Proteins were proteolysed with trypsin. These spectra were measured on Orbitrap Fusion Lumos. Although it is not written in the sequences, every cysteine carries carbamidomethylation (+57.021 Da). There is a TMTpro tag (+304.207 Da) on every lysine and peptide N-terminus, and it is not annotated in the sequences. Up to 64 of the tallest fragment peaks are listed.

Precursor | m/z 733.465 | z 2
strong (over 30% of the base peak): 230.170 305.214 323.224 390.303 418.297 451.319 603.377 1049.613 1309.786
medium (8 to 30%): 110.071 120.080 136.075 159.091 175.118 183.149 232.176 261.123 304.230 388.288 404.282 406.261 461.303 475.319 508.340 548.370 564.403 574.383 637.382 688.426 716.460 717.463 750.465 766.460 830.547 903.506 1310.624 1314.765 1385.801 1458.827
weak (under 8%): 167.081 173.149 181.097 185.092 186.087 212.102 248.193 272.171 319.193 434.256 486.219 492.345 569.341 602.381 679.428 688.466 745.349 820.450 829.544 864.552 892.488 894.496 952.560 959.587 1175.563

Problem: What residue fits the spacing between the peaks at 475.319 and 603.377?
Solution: The spacing comes out at 128.058. That corresponds to glutamine (Q), residue mass 128.059.

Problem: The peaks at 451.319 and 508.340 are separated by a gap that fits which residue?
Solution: A difference of 57.021 is observed; it matches glycine (G), residue mass 57.021.

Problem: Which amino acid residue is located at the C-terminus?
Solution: Lysine (K)

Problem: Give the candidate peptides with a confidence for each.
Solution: LGQIIEGK
Confidence in the match: high, 99%

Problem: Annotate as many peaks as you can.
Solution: 451.319: y1+; 508.340: y2+; 637.382: y3+; 750.465: y4+; 418.297: b1+; 475.319: b2+; 603.377: b3+; 716.460: b4+; 829.544: b5+; 390.303: a1+; 688.466: a4+; 305.214: whole tag
Further peaks fit a co-eluting peptide: IPSVSDLK (2+, m/z 733.96): 564.403: y2+; 602.381: b3+; 679.428: y3+; 766.460: y4+; 903.506: b6+; 952.560: y6+; 1049.613: y7+